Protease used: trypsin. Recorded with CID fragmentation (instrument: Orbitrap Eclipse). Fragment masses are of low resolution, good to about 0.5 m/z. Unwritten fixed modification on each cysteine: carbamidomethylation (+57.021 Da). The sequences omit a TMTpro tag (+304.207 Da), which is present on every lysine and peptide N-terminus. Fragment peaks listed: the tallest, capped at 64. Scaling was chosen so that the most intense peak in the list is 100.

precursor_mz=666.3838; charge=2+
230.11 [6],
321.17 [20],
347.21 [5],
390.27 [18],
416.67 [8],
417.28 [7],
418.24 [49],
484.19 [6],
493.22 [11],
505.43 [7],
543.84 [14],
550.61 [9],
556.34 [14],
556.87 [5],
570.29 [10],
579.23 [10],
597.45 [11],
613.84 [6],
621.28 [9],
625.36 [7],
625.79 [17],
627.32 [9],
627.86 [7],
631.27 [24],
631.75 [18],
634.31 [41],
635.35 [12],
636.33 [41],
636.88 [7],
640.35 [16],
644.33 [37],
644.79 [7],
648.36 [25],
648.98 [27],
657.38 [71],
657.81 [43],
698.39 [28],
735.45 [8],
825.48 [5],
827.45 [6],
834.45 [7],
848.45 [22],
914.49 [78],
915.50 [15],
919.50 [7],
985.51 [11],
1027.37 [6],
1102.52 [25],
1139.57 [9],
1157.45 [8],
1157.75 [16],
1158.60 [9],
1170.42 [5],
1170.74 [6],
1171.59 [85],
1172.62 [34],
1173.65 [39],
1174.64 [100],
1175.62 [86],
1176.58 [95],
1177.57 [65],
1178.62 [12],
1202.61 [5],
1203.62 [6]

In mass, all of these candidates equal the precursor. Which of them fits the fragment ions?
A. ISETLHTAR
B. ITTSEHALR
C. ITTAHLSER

The answer is A. The matched b and y ions number 16 for A, 5 for B and 5 for C.

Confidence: very strong
Interpreted peaks: 914.49 y8, 657.38 prec-H2O++, 418.24 b1, 634.31 b3, 698.39 y6, 848.45 b5, 390.27 a1, 1157.75 b8, 915.50 y8 isotope, 543.84 b7++, 635.35 b3 isotope, 985.51 b6, 493.22 b6++, 597.45 y5, 579.23 y5-H2O or b8++, 1139.57 b8-H2O, 1158.60 b8 isotope, 735.45 b4, 505.43 b2, 827.45 y7, 484.19 y4, 347.21 y3